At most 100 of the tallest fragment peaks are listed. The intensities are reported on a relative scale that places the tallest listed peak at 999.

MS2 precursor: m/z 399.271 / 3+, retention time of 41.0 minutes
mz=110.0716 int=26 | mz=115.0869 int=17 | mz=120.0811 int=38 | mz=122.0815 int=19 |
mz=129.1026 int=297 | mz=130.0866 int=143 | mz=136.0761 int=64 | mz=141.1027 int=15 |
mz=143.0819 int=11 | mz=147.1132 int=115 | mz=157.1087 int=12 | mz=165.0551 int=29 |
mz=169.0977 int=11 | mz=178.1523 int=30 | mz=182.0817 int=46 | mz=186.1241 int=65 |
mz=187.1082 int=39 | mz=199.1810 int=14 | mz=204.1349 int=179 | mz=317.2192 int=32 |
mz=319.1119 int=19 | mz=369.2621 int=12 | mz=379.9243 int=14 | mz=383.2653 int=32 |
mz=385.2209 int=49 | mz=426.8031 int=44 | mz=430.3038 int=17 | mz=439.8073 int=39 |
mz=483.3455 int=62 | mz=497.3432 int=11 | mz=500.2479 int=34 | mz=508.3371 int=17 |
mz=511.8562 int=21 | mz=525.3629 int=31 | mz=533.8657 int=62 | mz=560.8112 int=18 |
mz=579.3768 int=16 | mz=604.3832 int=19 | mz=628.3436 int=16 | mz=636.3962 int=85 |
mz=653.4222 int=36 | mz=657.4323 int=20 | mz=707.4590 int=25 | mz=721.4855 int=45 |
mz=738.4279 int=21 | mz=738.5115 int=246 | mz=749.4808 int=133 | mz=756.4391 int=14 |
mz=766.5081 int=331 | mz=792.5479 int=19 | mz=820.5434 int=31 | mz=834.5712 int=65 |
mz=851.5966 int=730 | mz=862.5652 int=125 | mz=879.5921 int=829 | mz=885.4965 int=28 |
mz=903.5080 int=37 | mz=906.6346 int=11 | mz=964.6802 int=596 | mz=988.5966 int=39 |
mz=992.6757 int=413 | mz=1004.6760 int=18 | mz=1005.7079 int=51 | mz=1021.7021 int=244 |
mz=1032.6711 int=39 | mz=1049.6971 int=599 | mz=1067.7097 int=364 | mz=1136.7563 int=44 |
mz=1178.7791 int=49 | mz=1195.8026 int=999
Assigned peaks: 147.1132 [y1], 204.1349 [y2], 317.2192 [y3], 430.3038 [y4], 369.2621 [b3], 525.3629 [b4], 653.4222 [b6], 766.5081 [b7], 879.5921 [b8], 992.6757 [b9], 1049.6971 [b10], 129.1026 [y1-H2O], 130.0866 [y1-NH3], 186.1241 [y2-H2O], 187.1082 [y2-NH3], 120.0811 [b2-NH3++], 508.3371 [b4-NH3], 579.3768 [b5-NH3], 636.3962 [b6-NH3], 749.4808 [b7-NH3], 862.5652 [b8-NH3], 1032.6711 [b10-NH3], 738.5115 [a7], 851.5966 [a8], 964.6802 [a9], 1021.7021 [a10], 1195.8026 [precursor]
Candidate: RVLRAGLLLGK, 99%
Calculated mass: 1194.7925 Da
Share of listed intensity explained: 80%
Bonds covered: 7 of 10
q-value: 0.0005
Protein: Probable RNA/DNA demethylase ALKBH6 (ALKBH6, Q3KRA9)
Taxon: Homo sapiens
Neutral mass: 1194.791 Da
Order taken from the database: R1-L3, A5-G6

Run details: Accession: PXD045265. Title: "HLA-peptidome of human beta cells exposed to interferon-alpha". Sample: Homo sapiens. These are peptides measured without any protease digest. Instrument | Q Exactive HF.